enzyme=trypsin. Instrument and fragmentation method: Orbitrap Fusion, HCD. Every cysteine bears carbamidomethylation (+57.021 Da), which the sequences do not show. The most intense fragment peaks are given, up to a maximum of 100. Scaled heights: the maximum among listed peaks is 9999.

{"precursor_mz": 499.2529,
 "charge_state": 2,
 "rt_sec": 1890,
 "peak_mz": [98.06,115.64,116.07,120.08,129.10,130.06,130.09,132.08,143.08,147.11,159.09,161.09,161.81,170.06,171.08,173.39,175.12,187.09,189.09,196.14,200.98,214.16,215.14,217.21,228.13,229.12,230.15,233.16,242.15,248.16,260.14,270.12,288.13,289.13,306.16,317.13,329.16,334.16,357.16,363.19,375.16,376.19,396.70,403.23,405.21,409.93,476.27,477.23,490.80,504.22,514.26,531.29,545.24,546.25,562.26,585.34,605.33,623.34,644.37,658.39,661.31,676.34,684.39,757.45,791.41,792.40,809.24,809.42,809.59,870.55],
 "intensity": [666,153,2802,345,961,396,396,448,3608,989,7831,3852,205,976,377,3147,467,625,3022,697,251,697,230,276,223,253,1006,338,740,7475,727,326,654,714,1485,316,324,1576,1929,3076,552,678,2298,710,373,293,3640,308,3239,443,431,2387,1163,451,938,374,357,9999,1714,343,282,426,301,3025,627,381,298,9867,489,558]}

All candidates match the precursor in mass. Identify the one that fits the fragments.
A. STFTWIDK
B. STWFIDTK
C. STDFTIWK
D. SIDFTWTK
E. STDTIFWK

B, namely STWFIDTK. Looking at matched b and y ions, we get 4 for A, 9 for B, 4 for C, 2 for D and 4 for E.

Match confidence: confident
Peak identities: 623.34 -> y5 | 809.42 -> y6 | 159.09 -> immonium W | 248.16 -> y2 | 161.09 -> a2 | 476.27 -> y4 | 363.19 -> y3 | 189.09 -> b2 | 396.70 -> y6-NH3 2+ | 357.16 -> b3-H2O | 334.16 -> int(WF) | 306.16 -> int(WF-CO) | 230.15 -> y2-H2O | 147.11 -> y1 | 129.10 -> y1-H2O | 562.26 -> int(WFID) | 260.14 -> int(TW-CO) | 376.19 -> int(FID) | 288.13 -> int(TW) | 791.41 -> y6-H2O | 375.16 -> b3 | 504.22 -> b4-H2O | 130.09 -> y1-NH3 | 171.08 -> b2-H2O | 405.21 -> y6 2+ | 605.33 -> y5-H2O | 120.08 -> immonium F | 270.12 -> int(TW-H2O) | 477.23 -> int(FIDT) | 229.12 -> int(ID)